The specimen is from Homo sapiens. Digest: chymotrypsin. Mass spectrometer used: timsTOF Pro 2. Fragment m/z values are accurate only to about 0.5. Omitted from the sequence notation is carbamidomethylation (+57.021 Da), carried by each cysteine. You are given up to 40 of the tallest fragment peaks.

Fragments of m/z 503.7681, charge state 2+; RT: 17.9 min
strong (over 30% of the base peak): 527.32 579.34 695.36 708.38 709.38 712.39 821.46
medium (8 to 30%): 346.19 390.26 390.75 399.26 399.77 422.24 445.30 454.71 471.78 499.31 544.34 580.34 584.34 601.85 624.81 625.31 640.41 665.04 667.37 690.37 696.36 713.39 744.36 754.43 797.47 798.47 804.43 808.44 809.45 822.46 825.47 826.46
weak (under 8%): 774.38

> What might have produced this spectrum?
ANLERQIY, probability 99%

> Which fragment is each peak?
m/z 579.34: y4
m/z 580.34: y4 13C
m/z 584.34: b5
m/z 690.37: y5-H2O
m/z 695.36: b6-NH3
m/z 696.36: b6-NH3 13C
m/z 708.38: y5
m/z 709.38: y5 13C
m/z 712.39: b6
m/z 713.39: b6 13C
m/z 804.43: y6-NH3
m/z 808.44: b7-NH3
m/z 821.46: y6
m/z 822.46: y6 13C
m/z 825.47: b7
m/z 826.46: b7 13C